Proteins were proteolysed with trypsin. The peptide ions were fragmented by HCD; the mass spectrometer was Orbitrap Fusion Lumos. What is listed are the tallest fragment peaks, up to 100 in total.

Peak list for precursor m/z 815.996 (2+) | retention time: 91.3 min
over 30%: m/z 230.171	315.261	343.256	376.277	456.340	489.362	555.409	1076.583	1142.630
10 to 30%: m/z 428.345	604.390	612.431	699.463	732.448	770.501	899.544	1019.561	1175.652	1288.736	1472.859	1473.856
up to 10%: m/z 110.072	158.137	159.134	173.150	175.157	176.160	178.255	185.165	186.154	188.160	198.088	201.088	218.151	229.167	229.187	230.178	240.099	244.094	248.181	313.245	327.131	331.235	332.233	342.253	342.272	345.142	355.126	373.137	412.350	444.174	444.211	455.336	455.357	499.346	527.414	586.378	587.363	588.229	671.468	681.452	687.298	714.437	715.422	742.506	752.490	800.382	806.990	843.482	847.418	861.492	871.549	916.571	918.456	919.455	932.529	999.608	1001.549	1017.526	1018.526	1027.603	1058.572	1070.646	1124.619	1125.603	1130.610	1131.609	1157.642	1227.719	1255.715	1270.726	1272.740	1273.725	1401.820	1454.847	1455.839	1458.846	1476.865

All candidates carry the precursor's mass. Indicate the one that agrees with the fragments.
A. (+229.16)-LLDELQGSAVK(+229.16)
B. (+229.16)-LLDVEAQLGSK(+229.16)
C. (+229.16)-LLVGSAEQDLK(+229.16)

C = (+229.16)-LLVGSAEQDLK(+229.16).

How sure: 99%
Annotation: 201.088 -> internal AE | 230.171 -> whole tag | 244.094 -> internal QD | 315.261 -> a1 | 343.256 -> b1 | 345.142 -> internal GSAE | 355.126 -> internal EQD-H2O | 373.137 -> internal EQD | 376.277 -> y1 | 428.345 -> a2 | 444.174 -> internal AEQD | 456.340 -> b2 | 489.362 -> y2 | 527.414 -> a3 | 555.409 -> b3 | 586.378 -> y3-H2O | 587.363 -> y3-NH3 | 604.390 -> y3 | 612.431 -> b4 | 671.468 -> a5 | 681.452 -> b5-H2O | 699.463 -> b5 | 714.437 -> y4-H2O | 715.422 -> y4-NH3 | 732.448 -> y4 | 742.506 -> a6 | 752.490 -> b6-H2O | 770.501 -> b6 | 806.990 -> prec-H2O 2+ | 843.482 -> y5-H2O | 861.492 -> y5 | 871.549 -> a7 | 899.544 -> b7 | 932.529 -> y6 | 999.608 -> a8 | 1001.549 -> y7-H2O | 1019.561 -> y7 | 1027.603 -> b8 | 1058.572 -> y8-H2O | 1076.583 -> y8 | 1124.619 -> b9-H2O | 1125.603 -> b9-NH3 | 1142.630 -> b9 | 1157.642 -> y9-H2O | 1175.652 -> y9 | 1227.719 -> a10 | 1255.715 -> b10 | 1270.726 -> y10-H2O | 1288.736 -> y10